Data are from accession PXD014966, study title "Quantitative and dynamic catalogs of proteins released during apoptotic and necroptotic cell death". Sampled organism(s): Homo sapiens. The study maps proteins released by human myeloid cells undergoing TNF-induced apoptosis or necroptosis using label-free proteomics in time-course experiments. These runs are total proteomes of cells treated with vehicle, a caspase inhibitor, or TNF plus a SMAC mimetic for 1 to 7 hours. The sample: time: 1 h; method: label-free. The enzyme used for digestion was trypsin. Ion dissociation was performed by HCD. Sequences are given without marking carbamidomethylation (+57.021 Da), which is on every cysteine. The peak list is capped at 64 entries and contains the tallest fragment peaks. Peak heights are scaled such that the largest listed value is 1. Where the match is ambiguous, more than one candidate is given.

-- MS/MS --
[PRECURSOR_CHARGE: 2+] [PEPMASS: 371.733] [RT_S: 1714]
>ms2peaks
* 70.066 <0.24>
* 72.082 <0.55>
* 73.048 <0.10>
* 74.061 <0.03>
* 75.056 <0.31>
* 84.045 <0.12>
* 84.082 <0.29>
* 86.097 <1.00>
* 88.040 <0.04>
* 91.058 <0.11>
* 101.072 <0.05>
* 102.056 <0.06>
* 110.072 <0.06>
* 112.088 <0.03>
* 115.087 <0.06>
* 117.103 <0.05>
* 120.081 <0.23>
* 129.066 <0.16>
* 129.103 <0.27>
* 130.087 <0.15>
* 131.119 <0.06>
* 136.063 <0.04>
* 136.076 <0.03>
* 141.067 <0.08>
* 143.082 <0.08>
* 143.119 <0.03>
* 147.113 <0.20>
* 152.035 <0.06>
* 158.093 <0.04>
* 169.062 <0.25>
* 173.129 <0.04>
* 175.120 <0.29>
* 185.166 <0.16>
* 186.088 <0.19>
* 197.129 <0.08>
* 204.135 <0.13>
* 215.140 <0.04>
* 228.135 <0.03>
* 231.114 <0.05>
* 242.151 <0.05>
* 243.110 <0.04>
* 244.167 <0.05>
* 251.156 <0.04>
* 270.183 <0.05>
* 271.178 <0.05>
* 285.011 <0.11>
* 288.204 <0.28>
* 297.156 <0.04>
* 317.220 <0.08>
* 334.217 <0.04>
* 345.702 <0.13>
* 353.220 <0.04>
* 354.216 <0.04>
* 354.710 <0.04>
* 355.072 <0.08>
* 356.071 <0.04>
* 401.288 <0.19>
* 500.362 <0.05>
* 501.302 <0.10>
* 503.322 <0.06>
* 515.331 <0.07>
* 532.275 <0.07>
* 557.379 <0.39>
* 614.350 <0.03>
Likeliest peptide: GQGVLIR [probable]
Modifications: none
Formula: C32H59N11O9
Monoisotopic mass: 741.4497 Da
Backbone bonds with an ion: 5 of 6
Protein match: Nck-associated protein 1-like (NCKAP1L, P55160)
Position in protein: 22-28
Taxon: Homo sapiens
Neutral mass: 741.451 Da
What each peak is: [(175.120, "y1+"), (288.204, "y2+"), (401.288, "y3+"), (500.362, "y4+"), (557.379, "y5+"), (186.088, "b2+"), (243.110, "b3+"), (271.178, "y2-NH3+"), (169.062, "b2-NH3+"), (158.093, "a2+"), (270.183, "int GVL"), (72.082, "V immonium"), (84.045, "Q-NH3 immonium"), (86.097, "L/I immonium"), (101.072, "Q immonium"), (112.088, "R-NH3 immonium")]